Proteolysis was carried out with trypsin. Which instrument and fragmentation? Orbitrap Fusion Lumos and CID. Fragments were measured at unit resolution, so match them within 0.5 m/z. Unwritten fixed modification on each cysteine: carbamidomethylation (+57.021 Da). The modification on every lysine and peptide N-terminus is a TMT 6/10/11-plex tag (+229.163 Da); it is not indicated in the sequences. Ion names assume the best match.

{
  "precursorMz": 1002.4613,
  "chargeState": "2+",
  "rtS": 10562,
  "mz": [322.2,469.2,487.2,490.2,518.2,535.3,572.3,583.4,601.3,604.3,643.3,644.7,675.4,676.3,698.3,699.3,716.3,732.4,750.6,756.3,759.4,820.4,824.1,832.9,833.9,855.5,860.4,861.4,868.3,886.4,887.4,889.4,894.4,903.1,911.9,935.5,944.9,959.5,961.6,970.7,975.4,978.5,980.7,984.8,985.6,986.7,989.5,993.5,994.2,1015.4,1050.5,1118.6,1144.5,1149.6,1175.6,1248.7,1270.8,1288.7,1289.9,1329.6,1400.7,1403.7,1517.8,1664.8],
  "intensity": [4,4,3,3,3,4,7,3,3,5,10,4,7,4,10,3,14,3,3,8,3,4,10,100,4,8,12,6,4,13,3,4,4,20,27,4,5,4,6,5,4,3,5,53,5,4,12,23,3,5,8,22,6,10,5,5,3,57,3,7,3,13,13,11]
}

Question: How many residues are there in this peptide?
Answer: 16 residues.

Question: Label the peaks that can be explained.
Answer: 322.2 (y3-H2O), 469.2 (y4-H2O), 487.2 (y4), 490.2 (b2), 601.3 (y5), 604.3 (b3), 675.4 (b4), 676.3 (b4 iso1), 698.3 (y6-H2O), 716.3 (y6), 732.4 (b5), 860.4 (b6), 861.4 (b6 iso1), 868.3 (y8-H2O), 886.4 (y8), 887.4 (y8 iso1), 961.6 (a7), 989.5 (b7), 993.5 (precursor-H2O^2), 1015.4 (y9), 1118.6 (b8), 1144.5 (y10), 1175.6 (b9), 1288.7 (b10), 1289.9 (b10 iso1), 1329.6 (y12), 1400.7 (y13), 1403.7 (b11), 1517.8 (b12), 1664.8 (b13)

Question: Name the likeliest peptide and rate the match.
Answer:
#1 IM(ox)NAGQEEGIDNFGTY - near certain

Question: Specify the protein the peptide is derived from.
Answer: Dimethylglycine dehydrogenase, mitochondrial (Dmgdh, Q63342), residues 691 to 706.

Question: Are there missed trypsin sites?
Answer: The peptide contains none.